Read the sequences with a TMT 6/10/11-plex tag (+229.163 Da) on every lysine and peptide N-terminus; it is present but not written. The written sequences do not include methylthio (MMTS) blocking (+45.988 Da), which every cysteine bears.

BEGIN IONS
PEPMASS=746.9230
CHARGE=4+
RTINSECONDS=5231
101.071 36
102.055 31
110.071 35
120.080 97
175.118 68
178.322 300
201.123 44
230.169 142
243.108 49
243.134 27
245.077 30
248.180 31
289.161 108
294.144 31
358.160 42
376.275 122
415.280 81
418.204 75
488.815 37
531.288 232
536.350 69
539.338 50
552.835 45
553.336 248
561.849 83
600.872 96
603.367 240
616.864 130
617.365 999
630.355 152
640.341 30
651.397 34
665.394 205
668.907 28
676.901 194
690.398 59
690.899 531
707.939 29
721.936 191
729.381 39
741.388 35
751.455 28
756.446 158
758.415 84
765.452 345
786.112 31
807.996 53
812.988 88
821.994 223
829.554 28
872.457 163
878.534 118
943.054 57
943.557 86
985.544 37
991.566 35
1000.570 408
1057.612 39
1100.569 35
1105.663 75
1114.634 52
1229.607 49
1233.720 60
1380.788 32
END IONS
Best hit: E(-h2o)LFLKEEISLLEDLNQVIENR
Probability: 0.75
Could also be: ELFLKE(-h2o)EISLLEDLNQVIENR - 0.05
Labelled peaks, taking the likeliest candidate: y1 at 175.118, y2 at 289.161, y3 at 418.204, y4 at 531.288, y5 at 630.355, y6 at 758.415, y7 at 872.457, y8 at 985.544, y9 at 1100.569, y10 at 1229.607, b5++ at 536.350, b6++ at 600.872, b7++ at 665.394, b8++ at 721.936, b9++ at 765.452, b10++ at 821.994, b11++ at 878.534, b12++ at 943.054, b13++ at 1000.570, y6-NH3 at 741.388, b9-H2O++ at 756.446, b10-H2O++ at 812.988, b13-H2O++ at 991.566, IS internal at 201.123, NQ internal at 243.108, EI internal at 243.134, ED internal at 245.077, LED internal at 358.160, immonium Q at 101.071, immonium E at 102.055, immonium F at 120.080, whole tag at 230.169, b12++ iso1 at 943.557

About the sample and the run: Organism of origin: Mus musculus. Sample details: strain: C57BL/6J; material: quadriceps muscle; extract: TiO2 phosphopeptide enrichment (acetyl-lysine flow-through); sex: female; mixed groups: young, aged, aged + Corylin, pooled reference. Digestion: trypsin. Source instrument: Orbitrap Fusion Lumos.